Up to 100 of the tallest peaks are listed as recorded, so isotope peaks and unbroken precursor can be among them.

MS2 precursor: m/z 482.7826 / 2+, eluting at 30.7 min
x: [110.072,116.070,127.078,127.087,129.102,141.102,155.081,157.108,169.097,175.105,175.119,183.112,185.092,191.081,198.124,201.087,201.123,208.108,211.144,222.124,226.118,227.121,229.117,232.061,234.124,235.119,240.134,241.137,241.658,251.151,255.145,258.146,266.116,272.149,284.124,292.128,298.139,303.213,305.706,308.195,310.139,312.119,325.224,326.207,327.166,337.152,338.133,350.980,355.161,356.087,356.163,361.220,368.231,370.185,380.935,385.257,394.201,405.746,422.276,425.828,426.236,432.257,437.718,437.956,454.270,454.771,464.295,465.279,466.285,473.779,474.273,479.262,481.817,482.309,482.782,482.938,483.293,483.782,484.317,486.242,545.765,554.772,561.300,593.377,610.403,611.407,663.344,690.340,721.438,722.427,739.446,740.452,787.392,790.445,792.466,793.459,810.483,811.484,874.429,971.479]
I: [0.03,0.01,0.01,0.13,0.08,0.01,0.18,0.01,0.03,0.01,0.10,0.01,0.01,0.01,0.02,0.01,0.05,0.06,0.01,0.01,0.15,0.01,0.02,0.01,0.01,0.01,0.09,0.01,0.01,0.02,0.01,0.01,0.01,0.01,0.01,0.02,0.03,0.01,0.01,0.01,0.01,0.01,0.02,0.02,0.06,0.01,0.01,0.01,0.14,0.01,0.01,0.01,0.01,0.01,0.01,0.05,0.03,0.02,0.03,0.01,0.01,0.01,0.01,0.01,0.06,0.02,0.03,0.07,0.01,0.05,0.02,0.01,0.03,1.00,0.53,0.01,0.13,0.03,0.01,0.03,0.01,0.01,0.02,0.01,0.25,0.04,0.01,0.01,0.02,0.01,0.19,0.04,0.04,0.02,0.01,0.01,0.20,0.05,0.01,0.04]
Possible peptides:
1. GPAEKPPLR: very strong
Elemental formula: C43H73N13O12 | Calculated monoisotopic mass: 963.5502 Da | Mass error: +0.5 ppm | Share of listed intensity explained: 60% | Bonds covered: 7 of 8 | Observed mass: 963.551 Da
Assigned peaks: a2 = 127.087, internal PA-CO = 141.102, b2 = 155.081, y1-H2O = 157.108, internal PA = 169.097, y1 = 175.119, a3 = 198.124, internal AE = 201.087, b3-H2O = 208.108, internal PL = 211.144, b3 = 226.118, b3 isotope = 227.121, internal EK-H2O = 240.134, internal EK-H2O isotope = 241.137, y4^2+ = 241.658, internal EK = 258.146, internal PAE = 298.139, y5^2+ = 305.706, internal PPL = 308.195, a4 = 327.166, b4-H2O = 337.152, b4 = 355.161, b4 isotope = 356.163, y6-H2O^2+ = 361.220, y3-NH3 = 368.231, y3 = 385.257, y7^2+ = 405.746, internal PAEK = 426.236, y8^2+ = 454.270, y8^2+ isotope = 454.771, y4-H2O = 464.295, y4-NH3 = 465.279, y4-NH3 isotope = 466.285, precursor-H2O^2+ = 473.779, precursor-NH3^2+ = 474.273, precursor^2+ = 482.782, y5-NH3 = 593.377, y5 = 610.403, y5 isotope = 611.407, y6-H2O = 721.438, y6 = 739.446, y6 isotope = 740.452, b8 = 790.445, y7-H2O = 792.466, y7-NH3 = 793.459, y7 = 810.483, y7 isotope = 811.484

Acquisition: In terms of species, the sample is from Homo sapiens. How were the ions fragmented? By HCD.